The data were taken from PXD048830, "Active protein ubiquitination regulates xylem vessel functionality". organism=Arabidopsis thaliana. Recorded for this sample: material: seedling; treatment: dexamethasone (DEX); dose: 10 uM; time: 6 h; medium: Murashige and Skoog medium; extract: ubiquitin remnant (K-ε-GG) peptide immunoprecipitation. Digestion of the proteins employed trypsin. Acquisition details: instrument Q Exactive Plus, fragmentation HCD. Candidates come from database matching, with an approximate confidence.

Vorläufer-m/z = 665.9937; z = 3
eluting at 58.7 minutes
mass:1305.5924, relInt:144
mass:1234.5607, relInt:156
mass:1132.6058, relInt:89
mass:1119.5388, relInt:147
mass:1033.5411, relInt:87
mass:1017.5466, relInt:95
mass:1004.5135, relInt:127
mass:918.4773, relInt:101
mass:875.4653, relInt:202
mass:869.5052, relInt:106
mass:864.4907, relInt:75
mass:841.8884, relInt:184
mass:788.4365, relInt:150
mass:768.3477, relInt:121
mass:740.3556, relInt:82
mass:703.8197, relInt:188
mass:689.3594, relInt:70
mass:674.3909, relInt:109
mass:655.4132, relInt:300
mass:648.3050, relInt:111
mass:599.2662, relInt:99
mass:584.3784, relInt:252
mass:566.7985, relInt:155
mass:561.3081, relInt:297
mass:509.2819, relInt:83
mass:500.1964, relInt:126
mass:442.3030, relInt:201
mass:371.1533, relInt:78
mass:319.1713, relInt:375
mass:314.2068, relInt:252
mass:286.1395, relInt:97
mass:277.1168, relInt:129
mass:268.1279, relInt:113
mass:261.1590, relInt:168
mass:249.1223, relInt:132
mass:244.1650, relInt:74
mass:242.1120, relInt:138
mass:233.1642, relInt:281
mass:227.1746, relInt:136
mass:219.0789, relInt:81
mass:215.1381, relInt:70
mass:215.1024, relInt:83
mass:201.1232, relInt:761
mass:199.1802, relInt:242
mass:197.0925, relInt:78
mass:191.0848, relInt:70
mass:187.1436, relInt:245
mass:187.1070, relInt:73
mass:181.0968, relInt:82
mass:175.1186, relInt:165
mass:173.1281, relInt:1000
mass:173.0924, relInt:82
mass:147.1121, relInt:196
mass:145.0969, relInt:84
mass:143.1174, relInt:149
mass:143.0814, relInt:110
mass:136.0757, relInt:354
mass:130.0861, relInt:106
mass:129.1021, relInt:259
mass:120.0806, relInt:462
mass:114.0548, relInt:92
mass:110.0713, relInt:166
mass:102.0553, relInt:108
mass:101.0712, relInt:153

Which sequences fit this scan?
SLLFETADDESNIK[+114.0429]GSR, 0.99

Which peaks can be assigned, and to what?
175.12 y1
319.17 y3
561.31 y4
674.39 y5
788.44 y6
875.47 y7
1004.51 y8
1119.54 y9
1234.56 y10
1305.59 y11
703.82 y12^2
768.35 y13^2
841.89 y14^2
201.12 b2
314.21 b3
173.13 a2
145.10 int(TA-28)
173.09 int(TA)
199.18 int(LL-28)
227.17 int(LL)
233.16 int(LF-28)
249.12 int(FE-28)
261.16 int(LF)
277.12 int(FE)
102.06 E immonium
120.08 F immonium